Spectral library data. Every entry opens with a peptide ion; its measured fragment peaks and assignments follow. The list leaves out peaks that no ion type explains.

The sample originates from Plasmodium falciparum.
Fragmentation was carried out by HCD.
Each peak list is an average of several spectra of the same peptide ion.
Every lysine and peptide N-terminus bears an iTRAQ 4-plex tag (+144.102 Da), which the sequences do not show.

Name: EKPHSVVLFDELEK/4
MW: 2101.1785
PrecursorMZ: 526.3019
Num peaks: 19
110.0713 9 imm. H
145.1079 29 cleaved tag
201.6268 5 y2-H2O 2+
217.0818 4 DE-CO internal
245.0766 8 DE internal
263.1024 5 FD internal
291.2147 100 y1
390.7339 25 b4 2+
402.2468 43 y2-H2O
420.2563 68 y2
425.2446 45 b5-H2O 2+
434.2499 56 b5 2+
474.7792 32 b6-H2O 2+
483.7847 54 b6 2+
533.3159 39 b7 2+
546.3497 6 b2
589.8617 7 b8 2+
644.3742 4 y4-H2O
720.9094 4 b10 2+
Posterior probability: 99%